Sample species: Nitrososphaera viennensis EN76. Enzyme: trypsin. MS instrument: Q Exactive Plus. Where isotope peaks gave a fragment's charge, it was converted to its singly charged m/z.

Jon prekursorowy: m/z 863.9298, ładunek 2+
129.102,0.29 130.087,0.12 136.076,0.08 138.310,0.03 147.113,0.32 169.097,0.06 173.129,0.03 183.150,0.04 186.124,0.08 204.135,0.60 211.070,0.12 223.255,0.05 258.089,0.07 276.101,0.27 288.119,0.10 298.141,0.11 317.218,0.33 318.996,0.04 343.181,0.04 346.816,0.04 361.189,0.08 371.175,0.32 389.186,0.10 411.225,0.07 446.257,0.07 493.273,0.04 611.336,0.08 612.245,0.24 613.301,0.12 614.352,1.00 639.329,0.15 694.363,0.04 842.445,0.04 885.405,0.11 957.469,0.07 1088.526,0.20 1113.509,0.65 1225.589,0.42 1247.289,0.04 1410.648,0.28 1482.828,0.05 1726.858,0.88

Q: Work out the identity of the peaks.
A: 129.10 [y1-H2O+], 130.09 [y1-NH3+], 147.11 [y1+], 169.10 [internal PA], 186.12 [y2-H2O+], 204.14 [y2+], 258.09 [b3-H2O+], 276.10 [b3+], 298.14 [internal PAE], 317.22 [y3+], 361.19 [a4+], 371.18 [b4-H2O+], 389.19 [b4+], 411.23 [internal PAEI], 446.26 [y4+], 611.34 [a6+], 613.30 [y11++], 614.35 [y6+], 639.33 [b6+], 885.41 [b8+], 1088.53 [y10+], 1113.51 [b10+], 1225.59 [y11+], 1410.65 [b13+], 1726.86 [precursor+]

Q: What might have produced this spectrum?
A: GMSIIHMDIDPAEIGK
ID confidence: high, 99%